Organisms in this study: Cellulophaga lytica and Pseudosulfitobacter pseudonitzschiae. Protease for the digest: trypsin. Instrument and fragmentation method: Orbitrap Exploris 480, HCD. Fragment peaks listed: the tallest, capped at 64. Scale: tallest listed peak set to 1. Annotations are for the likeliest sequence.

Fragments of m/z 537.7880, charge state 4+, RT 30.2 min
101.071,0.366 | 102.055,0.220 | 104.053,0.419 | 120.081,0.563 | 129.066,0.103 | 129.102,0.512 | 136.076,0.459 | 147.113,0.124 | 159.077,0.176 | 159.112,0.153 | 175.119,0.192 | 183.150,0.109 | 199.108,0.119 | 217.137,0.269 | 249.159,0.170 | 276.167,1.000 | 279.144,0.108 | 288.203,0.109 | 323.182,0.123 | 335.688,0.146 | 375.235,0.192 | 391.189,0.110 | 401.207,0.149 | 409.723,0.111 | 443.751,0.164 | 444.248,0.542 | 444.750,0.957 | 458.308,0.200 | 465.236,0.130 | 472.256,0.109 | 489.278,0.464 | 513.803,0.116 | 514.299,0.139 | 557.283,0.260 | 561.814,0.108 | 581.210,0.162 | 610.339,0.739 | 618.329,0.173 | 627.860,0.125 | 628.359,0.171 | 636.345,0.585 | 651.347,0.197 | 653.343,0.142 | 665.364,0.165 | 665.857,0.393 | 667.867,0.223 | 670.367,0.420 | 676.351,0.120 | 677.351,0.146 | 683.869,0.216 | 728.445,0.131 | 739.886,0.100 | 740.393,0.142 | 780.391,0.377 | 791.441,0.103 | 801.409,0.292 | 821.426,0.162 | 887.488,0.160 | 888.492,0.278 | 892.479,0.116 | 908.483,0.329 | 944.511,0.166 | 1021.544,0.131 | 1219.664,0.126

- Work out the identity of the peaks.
  175.119 = y1 +R, 276.167 = y2 +T, 391.189 = y3 +D, 651.347 = y5 +IF, 780.391 = y6 +E, 908.483 = y7 +K, 561.814 = y9²⁺ +TI, 1219.664 = y10 +P, 610.339 = y10²⁺, 739.886 = y12²⁺ +MQ, 323.182 = b3 +KGH, 557.283 = b5 +YA, 279.144 = b5²⁺, 670.367 = b6 +L, 335.688 = b6²⁺, 801.409 = b7 +M, 401.207 = b7²⁺, 465.236 = b8²⁺ +Q, 665.364 = y11-H2O²⁺, 665.857 = y11-NH3²⁺, 653.343 = b6-NH3, 740.393 = b13-H2O²⁺, 199.108 = internal PT, 101.071 = imm. Q, 102.055 = imm. E, 104.053 = imm. M, 120.081 = imm. F, 136.076 = imm. Y

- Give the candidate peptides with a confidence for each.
  KGHYALMQPTIKEIFDTR
Certainty: very strong
Other candidates: none in contention
Probably mixed in: KKLDNNLLSVEAGQFNSLR (4+, m/z 537.30): 288.203 = y2, 375.235 = y3, 489.278 = y4, 636.345 = y5, 821.426 = y7